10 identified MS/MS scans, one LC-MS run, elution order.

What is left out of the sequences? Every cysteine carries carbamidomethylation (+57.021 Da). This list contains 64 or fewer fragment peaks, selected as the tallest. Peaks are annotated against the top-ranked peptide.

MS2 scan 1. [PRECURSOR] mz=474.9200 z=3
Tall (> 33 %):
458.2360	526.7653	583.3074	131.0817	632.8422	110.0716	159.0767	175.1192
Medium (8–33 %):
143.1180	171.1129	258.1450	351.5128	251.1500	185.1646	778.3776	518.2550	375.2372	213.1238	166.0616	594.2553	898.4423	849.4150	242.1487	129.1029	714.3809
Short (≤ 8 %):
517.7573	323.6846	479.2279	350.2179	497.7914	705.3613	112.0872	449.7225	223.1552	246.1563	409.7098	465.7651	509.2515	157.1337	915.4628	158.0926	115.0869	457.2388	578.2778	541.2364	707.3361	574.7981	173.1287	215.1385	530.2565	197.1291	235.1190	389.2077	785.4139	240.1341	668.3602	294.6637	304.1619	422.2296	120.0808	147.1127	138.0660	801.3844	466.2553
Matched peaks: 175.1192 y1 +R, 375.2372 y3 +LS, 323.6846 y5^2 +RD, 409.7098 y7^2 +GD, 915.4628 y8 +P, 458.2360 y8^2, 526.7653 y9^2 +H, 583.3074 y10^2 +I, 389.2077 y10^3, 632.8422 y11^2 +V, 422.2296 y11^3, 668.3602 y12^2 +A, 159.0767 b2 +SA, 258.1450 b3 +V, 158.0926 y1-17, 801.3844 y7-17, 898.4423 y8-17, 449.7225 y8-17^2, 517.7573 y9-18^2, 518.2550 y9-17^2, 574.7981 y10-17^2, 240.1341 b3-18, 131.0817 a2, 143.1180 internal AV-28, 171.1129 internal AV, 223.1552 internal IH-28, 235.1190 internal HP, 251.1500 internal IH, 350.2179 internal VIH, 541.2364 internal PGDRD, 110.0716 imm H, 112.0872 imm R-17
Possible sequences:
- SAVIHPGDRDLSR (0.99)
Chemical formula: C59H99N21O20
Cleavages seen: 9 of 12
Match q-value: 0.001
Cleavage: one end was not made by the enzyme

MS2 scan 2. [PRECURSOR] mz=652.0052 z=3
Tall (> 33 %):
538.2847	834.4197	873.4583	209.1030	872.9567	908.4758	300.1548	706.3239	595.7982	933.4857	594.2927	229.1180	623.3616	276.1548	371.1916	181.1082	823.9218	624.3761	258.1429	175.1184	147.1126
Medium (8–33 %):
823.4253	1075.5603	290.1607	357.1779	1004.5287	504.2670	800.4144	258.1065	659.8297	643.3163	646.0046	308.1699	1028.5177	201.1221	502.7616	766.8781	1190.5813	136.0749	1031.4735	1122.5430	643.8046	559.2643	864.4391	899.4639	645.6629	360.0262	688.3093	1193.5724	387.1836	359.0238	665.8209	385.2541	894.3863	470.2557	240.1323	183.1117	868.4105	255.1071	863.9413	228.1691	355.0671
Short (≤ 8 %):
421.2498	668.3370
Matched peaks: 175.1184 y1 +R, 385.2541 y3 +PL, 623.3616 y5 +HT, 659.8297 y11^2, 766.8781 y13^2 +VD, 823.4253 y14^2 +L, 872.9567 y15^2 +V, 908.4758 y16^2 +A, 209.1030 b2 +HA, 308.1699 b3 +V, 421.2498 b4 +L, 665.8209 b12^2, 863.9413 y15-18^2, 864.4391 y15-17^2, 899.4639 y16-18^2, 290.1607 b3-18, 181.1082 a2, 645.6629 parent-18^3, 646.0046 parent-17^3, 823.9218 y14^2 iso1, 873.4583 y15^2 iso1
Possible sequences:
- HAVLVDRHSAEDHTPLR isolated at M+1 (0.99)
Chemical formula: C83H133N29O26
Cleavages seen: 8 of 16
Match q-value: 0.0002

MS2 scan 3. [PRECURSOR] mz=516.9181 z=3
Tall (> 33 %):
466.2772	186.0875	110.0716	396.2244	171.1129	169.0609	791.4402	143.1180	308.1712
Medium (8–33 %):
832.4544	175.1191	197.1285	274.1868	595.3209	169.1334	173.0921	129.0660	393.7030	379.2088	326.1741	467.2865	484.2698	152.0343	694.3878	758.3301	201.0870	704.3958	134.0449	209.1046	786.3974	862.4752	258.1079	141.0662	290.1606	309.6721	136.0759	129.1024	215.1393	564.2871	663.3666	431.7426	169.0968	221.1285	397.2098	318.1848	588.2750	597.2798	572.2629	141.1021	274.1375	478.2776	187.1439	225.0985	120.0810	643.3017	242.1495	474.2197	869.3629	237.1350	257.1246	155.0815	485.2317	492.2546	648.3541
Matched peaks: 134.0449 y1 +D, 485.2317 y4 +HTL, 572.2629 y5 +S, 643.3017 y6 +A, 758.3301 y7 +D, 597.2798 y11^2, 186.0875 b2 +GQ, 257.1246 b3 +A, 564.2871 b6 +VHA, 663.3666 b7 +V, 869.3629 y8-17, 588.2750 y11-18^2, 169.0609 b2-17, 274.1375 b6-17^2, 308.1712 internal AVH, 379.2088 internal AVHA, 110.0716 imm H
Possible sequences:
- GQAVHAVQDASHTLD (0.99)
Chemical formula: C64H101N21O24
Cleavages seen: 10 of 14
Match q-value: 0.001
Cleavage: one end was not made by the enzyme

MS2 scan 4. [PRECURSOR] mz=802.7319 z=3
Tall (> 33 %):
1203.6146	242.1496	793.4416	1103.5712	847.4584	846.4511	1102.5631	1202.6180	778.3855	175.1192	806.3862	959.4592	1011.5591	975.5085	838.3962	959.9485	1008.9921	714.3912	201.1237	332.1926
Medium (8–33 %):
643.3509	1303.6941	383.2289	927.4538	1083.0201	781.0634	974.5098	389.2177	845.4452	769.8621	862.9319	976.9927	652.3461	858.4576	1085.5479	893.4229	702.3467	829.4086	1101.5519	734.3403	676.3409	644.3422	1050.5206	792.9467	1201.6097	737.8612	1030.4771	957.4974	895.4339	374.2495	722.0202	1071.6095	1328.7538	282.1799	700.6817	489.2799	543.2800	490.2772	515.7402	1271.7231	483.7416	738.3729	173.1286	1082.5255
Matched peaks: 175.1192 y1 +R, 778.3855 y8, 893.4229 y9 +D, 1030.4771 y10 +H, 515.7402 y10^2, 734.3403 y14^2, 769.8621 y15^2 +A, 838.3962 y16^2 +H, 959.4592 y18^2 +EL, 1008.9921 y19^2 +V, 1082.5255 y20^2 +F, 722.0202 y20^3, 242.1496 b3 +GAL, 389.2177 b4 +F, 1203.6146 b11, 714.3912 y8-64, 483.7416 y10-64^2, 702.3467 y14-64^2, 737.8612 y15-64^2, 806.3862 y16-64^2, 927.4538 y18-64^2, 976.9927 y19-64^2, 1050.5206 y20-64^2, 781.0634 parent-64^3, 1083.0201 y20^2 iso1
Possible sequences:
- GALFVELHAHQTAHDGAAM[+15.9949]VASR isolated at M+1 (0.99)
Chemical formula: C103H161N33O32S
Cleavages seen: 11 of 22
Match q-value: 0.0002

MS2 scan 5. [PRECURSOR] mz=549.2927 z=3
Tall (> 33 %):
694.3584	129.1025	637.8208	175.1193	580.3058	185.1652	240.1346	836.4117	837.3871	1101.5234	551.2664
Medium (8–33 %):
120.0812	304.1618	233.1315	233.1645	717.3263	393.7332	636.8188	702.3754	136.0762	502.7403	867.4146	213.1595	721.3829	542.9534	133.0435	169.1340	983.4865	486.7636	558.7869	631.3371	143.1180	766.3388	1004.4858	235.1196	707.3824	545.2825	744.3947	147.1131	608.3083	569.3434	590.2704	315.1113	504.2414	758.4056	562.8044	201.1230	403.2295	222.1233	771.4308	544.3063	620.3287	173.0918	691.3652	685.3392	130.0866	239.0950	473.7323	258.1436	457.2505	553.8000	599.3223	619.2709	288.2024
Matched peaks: 175.1193 y1 +R, 304.1618 y2 +E, 504.2414 y4 +AE, 580.3058 y10^2, 637.8208 y11^2 +D, 694.3584 y12^2 +I, 758.4056 y13^2 +K, 258.1436 b2 +EK, 599.3223 y5-18, 240.1346 b2-18, 235.1196 b4-17^2, 562.8044 b10-17^2, 542.9534 parent-18^3
Possible sequences:
- EKIDASVRELAEER isolated at M+1 (0.99)
Chemical formula: C68H117N21O26
Cleavages seen: 7 of 13
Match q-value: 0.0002

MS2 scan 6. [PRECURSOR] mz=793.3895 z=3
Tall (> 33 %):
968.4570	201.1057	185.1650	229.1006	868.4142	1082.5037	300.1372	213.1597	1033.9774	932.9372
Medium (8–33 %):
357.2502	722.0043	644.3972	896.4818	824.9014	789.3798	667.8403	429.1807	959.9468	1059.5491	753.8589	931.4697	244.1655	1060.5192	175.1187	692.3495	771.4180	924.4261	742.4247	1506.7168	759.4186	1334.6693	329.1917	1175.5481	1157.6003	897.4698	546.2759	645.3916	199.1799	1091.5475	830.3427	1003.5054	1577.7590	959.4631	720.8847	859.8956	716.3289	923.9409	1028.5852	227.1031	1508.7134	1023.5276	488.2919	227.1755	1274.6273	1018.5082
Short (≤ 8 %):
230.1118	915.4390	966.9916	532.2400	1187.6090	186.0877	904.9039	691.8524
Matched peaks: 357.2502 y3 +PLK, 488.2919 y4 +M, 644.3972 y5 +R, 759.4186 y6 +D, 896.4818 y7 +H, 1059.5491 y8 +Y, 1187.6090 y9 +Q, 1334.6693 y10 +F, 667.8403 y10^2, 1506.7168 y12 +GD, 753.8589 y12^2, 1577.7590 y13 +A, 789.3798 y13^2, 824.9014 y14^2 +A, 868.4142 y15^2 +S, 932.9372 y16^2 +E, 968.4570 y17^2 +A, 1033.9774 y18^2 +M, 1082.5037 y19^2 +P, 722.0043 y19^3, 213.1597 b2 +VL, 859.8956 y15-17^2, 923.9409 y16-18^2, 924.4261 y16-17^2, 959.4631 y17-18^2, 959.9468 y17-17^2, 185.1650 a2, 201.1057 internal PM-28, 229.1006 internal PM, 230.1118 internal SAA, 300.1372 internal PMA, 429.1807 internal PMAE
Possible sequences:
- VLPMAESAAGDFQYHDRMPLK isolated at M+2 (0.99)
Chemical formula: C105H162N28O31S2
Cleavages seen: 16 of 20
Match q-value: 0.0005

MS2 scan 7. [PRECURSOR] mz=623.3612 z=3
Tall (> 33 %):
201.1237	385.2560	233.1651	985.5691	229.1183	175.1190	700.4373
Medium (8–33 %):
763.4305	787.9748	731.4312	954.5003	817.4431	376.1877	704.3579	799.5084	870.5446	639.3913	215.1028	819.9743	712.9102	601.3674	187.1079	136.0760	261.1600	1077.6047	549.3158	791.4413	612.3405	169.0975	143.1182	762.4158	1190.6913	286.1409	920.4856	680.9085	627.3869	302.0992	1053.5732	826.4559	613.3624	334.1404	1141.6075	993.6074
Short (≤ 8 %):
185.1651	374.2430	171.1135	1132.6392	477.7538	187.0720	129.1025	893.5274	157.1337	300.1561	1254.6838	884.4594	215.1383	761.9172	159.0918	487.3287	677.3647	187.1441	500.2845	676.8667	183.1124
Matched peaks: 175.1190 y1 +R, 385.2560 y3 +PL, 500.2845 y4 +D, 613.3624 y5 +L, 993.6074 y9, 639.3913 y12^2 +GAR, 712.9102 y13^2 +M[+15.9949], 763.4305 y14^2 +T, 819.9743 y15^2 +L, 229.1183 b2 +DI, 1254.6838 b12, 680.9085 y13-64^2, 731.4312 y14-64^2, 787.9748 y15-64^2, 1190.6913 b12-64, 201.1237 a2
Possible sequences:
- DILTM[+15.9949]GARPIAVLDPLR isolated at M+1 (0.90)
Chemical formula: C82H143N23O24S
Cleavages seen: 9 of 16
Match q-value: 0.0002

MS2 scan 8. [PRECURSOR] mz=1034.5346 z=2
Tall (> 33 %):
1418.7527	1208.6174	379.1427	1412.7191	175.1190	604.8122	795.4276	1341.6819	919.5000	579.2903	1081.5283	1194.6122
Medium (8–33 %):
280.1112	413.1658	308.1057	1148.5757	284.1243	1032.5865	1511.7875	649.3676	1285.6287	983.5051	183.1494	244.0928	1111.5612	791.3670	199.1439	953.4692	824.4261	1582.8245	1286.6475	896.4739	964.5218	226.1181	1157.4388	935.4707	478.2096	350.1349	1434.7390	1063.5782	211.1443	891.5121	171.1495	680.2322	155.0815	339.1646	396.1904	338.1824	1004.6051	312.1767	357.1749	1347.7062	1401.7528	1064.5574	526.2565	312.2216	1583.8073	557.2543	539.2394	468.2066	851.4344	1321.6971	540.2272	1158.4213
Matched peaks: 175.1190 y1 +R, 579.2903 y5, 791.3670 y7 +PD, 1148.5757 y10 +LPF, 1285.6287 y11 +H, 199.1439 b2 +VV, 919.5000 b10, 1032.5865 b11 +L, 171.1495 a2
Possible sequences:
- VVLAGGDGLHLPFPDAAFDR isolated at M+1 (0.90)
Chemical formula: C95H143N25O27
Cleavages seen: 7 of 19
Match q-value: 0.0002

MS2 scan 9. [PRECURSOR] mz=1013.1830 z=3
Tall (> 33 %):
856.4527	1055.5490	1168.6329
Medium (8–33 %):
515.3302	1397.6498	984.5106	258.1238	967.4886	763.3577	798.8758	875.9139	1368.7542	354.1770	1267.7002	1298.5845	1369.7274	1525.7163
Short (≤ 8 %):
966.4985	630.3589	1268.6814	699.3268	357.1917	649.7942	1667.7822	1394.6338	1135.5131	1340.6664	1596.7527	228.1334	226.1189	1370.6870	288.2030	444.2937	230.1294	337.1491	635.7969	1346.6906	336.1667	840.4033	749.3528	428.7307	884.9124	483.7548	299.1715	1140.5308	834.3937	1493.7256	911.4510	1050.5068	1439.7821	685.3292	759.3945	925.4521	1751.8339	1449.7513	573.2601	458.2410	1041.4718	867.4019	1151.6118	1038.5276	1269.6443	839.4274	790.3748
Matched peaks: 288.2030 y2 +LR, 444.2937 y4 +GV, 515.3302 y5 +A, 630.3589 y6 +D, 759.3945 y7 +E, 856.4527 y8 +P, 428.7307 y8^2, 984.5106 y9 +Q, 1055.5490 y10 +A, 1168.6329 y11 +L, 1267.7002 y12 +V, 1368.7542 y13 +T, 1439.7821 y14 +A, 258.1238 b2 +AW, 357.1917 b3 +V, 458.2410 b4 +T, 1135.5131 b9, 1298.5845 b10 +Y, 649.7942 b10^2, 1397.6498 b11 +V, 699.3268 b11^2, 1525.7163 b12 +Q, 763.3577 b12^2, 1596.7527 b13 +A, 798.8758 b13^2, 1667.7822 b14 +A, 834.3937 b14^2, 884.9124 b15^2 +T, 839.4274 y8-17, 966.4985 y9-18, 967.4886 y9-17, 483.7548 y9-18^2, 1038.5276 y10-17, 1151.6118 y11-17, 875.9139 b15-18^2, 925.4521 b16-18^2, 230.1294 a2, 226.1189 internal QP, 228.1334 internal VQ, 299.1715 internal VQA
Possible sequences:
- AWVTDQYDRYVQAATVLAQPEDAGVLR isolated at M+2 (0.99)
Chemical formula: C135H207N37O43
Cleavages seen: 19 of 26
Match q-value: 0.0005

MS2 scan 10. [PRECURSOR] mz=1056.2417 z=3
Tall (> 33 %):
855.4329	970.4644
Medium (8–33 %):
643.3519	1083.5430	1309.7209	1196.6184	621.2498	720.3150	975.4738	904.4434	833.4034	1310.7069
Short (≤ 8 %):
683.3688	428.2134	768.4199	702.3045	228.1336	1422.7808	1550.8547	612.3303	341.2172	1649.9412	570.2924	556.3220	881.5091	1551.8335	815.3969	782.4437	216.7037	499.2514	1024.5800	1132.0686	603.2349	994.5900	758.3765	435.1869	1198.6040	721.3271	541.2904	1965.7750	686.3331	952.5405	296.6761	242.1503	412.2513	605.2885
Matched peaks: 556.3220 y6, 643.3519 y7 +S, 758.3765 y8 +D, 855.4329 y9 +P, 428.2134 y9^2, 970.4644 y10 +D, 1083.5430 y11 +L, 1196.6184 y12 +L, 1309.7209 y13 +L, 1422.7808 y14 +I, 1550.8547 y15 +Q, 1649.9412 y16 +V, 435.1869 b4, 621.2498 b6 +DA, 720.3150 b7 +V, 833.4034 b8 +L, 904.4434 b9 +A, 975.4738 b10 +A, 603.2349 b6-18, 702.3045 b7-18, 815.3969 b8-18, 228.1336 internal VQ, 242.1503 internal QI, 341.2172 internal IVQ
Possible sequences:
- DAFTDAVLAAIDAGAIVQILLLDPDSPAAAAR isolated at M+2 (0.99)
Chemical formula: C141H230N36O46
Cleavages seen: 17 of 31
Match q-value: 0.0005

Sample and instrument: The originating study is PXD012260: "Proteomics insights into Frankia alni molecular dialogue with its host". Source organism: Frankia alni ACN14a. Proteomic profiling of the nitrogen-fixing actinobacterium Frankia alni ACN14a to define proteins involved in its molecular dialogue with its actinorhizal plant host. Sample conditions: strain: ACN14a. Protein cleavage by trypsin. The experiment used Q Exactive as its mass spectrometer.